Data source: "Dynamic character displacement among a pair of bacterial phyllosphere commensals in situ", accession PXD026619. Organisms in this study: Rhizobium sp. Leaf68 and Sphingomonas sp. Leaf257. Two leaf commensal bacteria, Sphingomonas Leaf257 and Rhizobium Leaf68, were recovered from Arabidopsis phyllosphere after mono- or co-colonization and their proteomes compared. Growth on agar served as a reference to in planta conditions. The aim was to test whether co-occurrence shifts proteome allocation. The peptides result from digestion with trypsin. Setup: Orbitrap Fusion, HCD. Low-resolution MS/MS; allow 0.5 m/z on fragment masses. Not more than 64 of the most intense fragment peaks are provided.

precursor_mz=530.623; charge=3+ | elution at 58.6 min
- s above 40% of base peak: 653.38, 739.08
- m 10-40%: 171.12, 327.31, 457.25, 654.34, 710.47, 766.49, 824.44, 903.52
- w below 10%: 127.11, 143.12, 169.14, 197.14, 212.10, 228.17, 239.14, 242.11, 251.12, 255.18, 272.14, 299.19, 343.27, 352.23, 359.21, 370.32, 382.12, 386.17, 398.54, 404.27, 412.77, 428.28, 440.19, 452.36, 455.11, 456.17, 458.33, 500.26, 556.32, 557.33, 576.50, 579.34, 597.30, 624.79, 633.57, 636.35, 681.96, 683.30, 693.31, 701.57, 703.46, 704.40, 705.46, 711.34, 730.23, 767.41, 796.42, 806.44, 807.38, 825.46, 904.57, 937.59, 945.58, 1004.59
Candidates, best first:
1. LGGPNFTHIPVNAPR - 99%
Modified residues: none; Matched intensity: 76%; Cleavages seen: 12 of 14; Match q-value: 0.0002; Precursor neutral mass: 1588.847 Da; Order taken from the database: P4-N5, P14-R15
What each peak is: y6 653.38, y14^2 739.08, y6^2 327.31, y6+i 654.34, b8 824.44, y4 457.25, y13^2 710.47, b2 171.12, y7 766.49, y8 903.52, y12^2 681.96, y9 1004.59, y5 556.32, y7+i 767.41, a2 143.12, y6-17 636.35, b8^2 412.77, y2 272.14, b8-18 806.44, b8+i 825.46, y8^2 452.36, y10^2 576.50, y2-17 255.18, y3 343.27, y4-17 440.19, b3 228.17, y4+i 458.33, y8+i 904.57, y5+i 557.33, b9 937.59